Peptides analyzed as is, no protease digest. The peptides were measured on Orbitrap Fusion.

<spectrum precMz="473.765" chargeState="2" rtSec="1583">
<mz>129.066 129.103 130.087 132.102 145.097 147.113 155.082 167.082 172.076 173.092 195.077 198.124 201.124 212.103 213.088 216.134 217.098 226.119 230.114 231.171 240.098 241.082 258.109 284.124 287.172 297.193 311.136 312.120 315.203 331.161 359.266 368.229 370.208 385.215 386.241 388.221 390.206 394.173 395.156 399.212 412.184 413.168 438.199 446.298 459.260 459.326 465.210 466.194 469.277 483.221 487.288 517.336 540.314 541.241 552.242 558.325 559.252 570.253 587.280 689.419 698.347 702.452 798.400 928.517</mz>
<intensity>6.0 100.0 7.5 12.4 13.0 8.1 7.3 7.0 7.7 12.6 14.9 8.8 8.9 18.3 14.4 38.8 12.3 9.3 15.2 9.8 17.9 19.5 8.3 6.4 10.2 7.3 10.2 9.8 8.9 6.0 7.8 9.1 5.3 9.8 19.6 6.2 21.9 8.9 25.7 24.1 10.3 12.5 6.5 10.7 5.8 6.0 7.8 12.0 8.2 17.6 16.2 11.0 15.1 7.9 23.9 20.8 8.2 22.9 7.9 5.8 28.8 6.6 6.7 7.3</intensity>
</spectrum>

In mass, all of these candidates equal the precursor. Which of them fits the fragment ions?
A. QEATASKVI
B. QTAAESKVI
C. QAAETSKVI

A
Matched b and y ions per candidate: 7 for A, 5 for B and 4 for C.

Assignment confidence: 99%
Fragment assignments:
698.35 b(7)-H2O
399.21 b(8)-H2O++
570.25 b(6)-H2O
386.24 int. ASKV
241.08 b(2)-NH3
240.10 b(2)-H2O
483.22 b(5)-H2O
230.11 a(2)
413.17 b(4)-NH3
132.10 y(1)
517.34 y(5)
446.30 y(4)
412.18 b(4)-H2O
287.17 int. ASK
311.14 b(3)-H2O
312.12 b(3)-NH3
231.17 y(2)
315.20 int. SKV
258.11 b(2)
359.27 y(3)
297.19 int. SKV-H2O
798.40 b(8)-NH3
388.22 int. TASK
331.16 int. ATAS
689.42 y(7)